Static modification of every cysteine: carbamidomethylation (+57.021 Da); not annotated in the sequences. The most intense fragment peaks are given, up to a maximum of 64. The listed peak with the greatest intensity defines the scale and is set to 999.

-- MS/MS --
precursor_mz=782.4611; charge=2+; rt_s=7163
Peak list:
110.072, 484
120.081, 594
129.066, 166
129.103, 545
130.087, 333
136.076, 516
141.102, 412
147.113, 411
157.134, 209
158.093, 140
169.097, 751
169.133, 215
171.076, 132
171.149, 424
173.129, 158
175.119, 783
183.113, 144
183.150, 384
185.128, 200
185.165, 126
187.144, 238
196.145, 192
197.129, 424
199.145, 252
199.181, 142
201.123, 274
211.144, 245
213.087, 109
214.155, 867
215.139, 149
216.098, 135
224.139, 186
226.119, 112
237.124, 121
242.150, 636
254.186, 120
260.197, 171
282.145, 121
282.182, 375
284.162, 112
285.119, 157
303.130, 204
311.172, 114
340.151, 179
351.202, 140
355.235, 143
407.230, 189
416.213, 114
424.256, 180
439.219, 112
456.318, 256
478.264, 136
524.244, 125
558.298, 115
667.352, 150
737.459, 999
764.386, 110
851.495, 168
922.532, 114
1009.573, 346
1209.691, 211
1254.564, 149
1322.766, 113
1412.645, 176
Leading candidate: QIISISANPPSPVIK
Certainty: confident, 99%
Elemental formula: C71H122N18O21
Monoisotopic mass: 1562.9032 Da
Error: +2.8 ppm
Protein match: Acyl-CoA synthetase 7 (acs-7, Q17577)
Protein positions: 143-157
Taxon: Caenorhabditis elegans
Neutral mass: 1562.908 Da
Order taken from the database: Q1-I2, S4-I5, P9-S11, P12-V13
Fragment assignments:
y1-H2O 129.103
y1-NH3 130.087
y1 147.113
a2 214.155
b2-H2O 224.139
b2 242.150
y2 260.197
internal PPS 282.145
internal SPV 284.162
b3 355.235
b4-H2O 424.256
y4 456.318
internal PPSPV 478.264
y7 737.459
y8 851.495
y9 922.532
y10 1009.573
y12 1209.691
y13 1322.766

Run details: The study covers Caenorhabditis elegans and Homo sapiens. Protease used: trypsin. For these measurements the instrument was Q Exactive HF and fragmentation was done by HCD.